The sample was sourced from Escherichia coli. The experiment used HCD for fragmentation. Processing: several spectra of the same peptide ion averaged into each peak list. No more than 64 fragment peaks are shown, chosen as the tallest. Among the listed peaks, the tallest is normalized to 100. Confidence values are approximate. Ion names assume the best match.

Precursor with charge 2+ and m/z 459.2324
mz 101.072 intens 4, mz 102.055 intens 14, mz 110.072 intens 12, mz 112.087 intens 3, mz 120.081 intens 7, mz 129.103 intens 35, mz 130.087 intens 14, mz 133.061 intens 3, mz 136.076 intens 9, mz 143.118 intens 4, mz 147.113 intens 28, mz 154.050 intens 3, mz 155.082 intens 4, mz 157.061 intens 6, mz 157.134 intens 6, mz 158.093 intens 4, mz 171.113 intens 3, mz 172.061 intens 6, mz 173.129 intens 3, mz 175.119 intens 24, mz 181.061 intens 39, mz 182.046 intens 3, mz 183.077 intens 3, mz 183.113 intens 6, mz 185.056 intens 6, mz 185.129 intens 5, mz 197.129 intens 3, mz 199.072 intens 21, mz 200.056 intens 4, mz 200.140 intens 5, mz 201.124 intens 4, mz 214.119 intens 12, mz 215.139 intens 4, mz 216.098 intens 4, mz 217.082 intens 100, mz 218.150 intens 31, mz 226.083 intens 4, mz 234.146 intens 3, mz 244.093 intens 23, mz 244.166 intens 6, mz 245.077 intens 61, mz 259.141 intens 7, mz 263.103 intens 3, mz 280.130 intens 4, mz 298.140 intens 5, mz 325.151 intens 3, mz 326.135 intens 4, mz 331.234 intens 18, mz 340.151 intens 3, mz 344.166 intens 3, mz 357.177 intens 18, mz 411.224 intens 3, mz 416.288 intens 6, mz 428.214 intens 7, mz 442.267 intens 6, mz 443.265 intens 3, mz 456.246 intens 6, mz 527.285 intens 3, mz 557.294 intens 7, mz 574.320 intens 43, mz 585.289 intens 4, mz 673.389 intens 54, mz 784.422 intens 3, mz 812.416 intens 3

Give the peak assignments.
147.113: y1 +K, 218.150: y2 +A, 331.234: y3 +L, 574.320: y5 +NE, 673.389: y6 +V, 245.077: b2 +DE, 129.103: y1-H2O, 130.087: y1-NH3, 200.140: y2-H2O, 201.124: y2-NH3, 442.267: y4-H2O, 557.294: y5-NH3, 784.422: y7-H2O, 326.135: b3-H2O, 217.082: a2, 157.134: int LA-CO, 185.129: int LA, 214.119: int VN, 216.098: int NE-CO, 226.083: int NE-H2O, 244.093: int NE, 357.177: int NEL, 428.214: int NELA, 456.246: int VNEL, 102.055: Imm-E, 443.265: y4-H2O 13C

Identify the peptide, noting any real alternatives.
DEVNELAK
ID confidence: 0.99

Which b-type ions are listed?
b2.